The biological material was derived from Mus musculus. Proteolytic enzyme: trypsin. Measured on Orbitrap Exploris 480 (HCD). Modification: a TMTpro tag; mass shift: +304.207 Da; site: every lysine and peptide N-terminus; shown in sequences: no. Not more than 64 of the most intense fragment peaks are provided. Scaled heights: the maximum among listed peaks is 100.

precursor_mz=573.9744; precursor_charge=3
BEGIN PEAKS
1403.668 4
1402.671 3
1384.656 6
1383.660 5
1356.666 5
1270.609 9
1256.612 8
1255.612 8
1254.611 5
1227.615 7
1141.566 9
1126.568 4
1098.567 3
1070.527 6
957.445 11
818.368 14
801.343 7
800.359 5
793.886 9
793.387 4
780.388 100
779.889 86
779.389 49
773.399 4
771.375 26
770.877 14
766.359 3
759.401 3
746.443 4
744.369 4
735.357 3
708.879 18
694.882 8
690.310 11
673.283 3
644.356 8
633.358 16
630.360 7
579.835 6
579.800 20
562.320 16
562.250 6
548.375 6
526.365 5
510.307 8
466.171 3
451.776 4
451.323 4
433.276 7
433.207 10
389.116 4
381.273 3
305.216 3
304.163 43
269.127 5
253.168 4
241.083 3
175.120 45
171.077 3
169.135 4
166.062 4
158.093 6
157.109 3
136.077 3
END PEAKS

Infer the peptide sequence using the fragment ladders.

Precursor neutral mass is 1718.901 Da (m/z 573.9744, charge state 3+).

Take water plus a proton (19.018) as the start and read the y series from the C-terminus:
y1 175.120: +156.102 = R
y2 304.163: +129.043 = E
y3 433.207: +129.044 = E
y4 562.250: +129.043 = E
y5 690.310: +128.060 = Q
y6 818.368: +128.058 = Q
Interval from the last y ion to the full peptide (MH+): 901.54 = a stretch of undetermined residues

b ions in order from the N-terminus, measured from a proton (1.007):
b1 433.276: +432.269 = Q with the terminal +304.21
b2 562.320: +129.044 = E
b3 633.358: +71.038 = A
b4 746.443: +113.085 = L/I

Across the two ladders, b 746.443 to the complement of y 818.368: 156.10 = R

Calculated mass 1718.887 Da; matched peptide QEALRQQEEER. Caveat: nothing in these steps tells L from I.

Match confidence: 0.99
What each peak is: 175.120 y1 | 304.163 y2 | 579.800 y9^2+ | 708.879 b9^2+ | 633.358 b3 | 562.320 b2 | 818.368 y6 | 690.310 y5 | 957.445 y7-17 | 433.207 y3 | 1270.609 y10-17 | 1141.566 y9-17 | 644.356 b8^2+ | 801.343 y6-17 | 433.276 b1 | 158.093 y1-17 | 579.835 b7^2+ | 562.250 y4 | 1070.527 y8-17 | 800.359 y6-18 | 746.443 b4 | 773.399 b10^2+ | 451.776 b5^2+ | 157.109 y1-18 | 673.283 y5-17 | 305.216 tag ion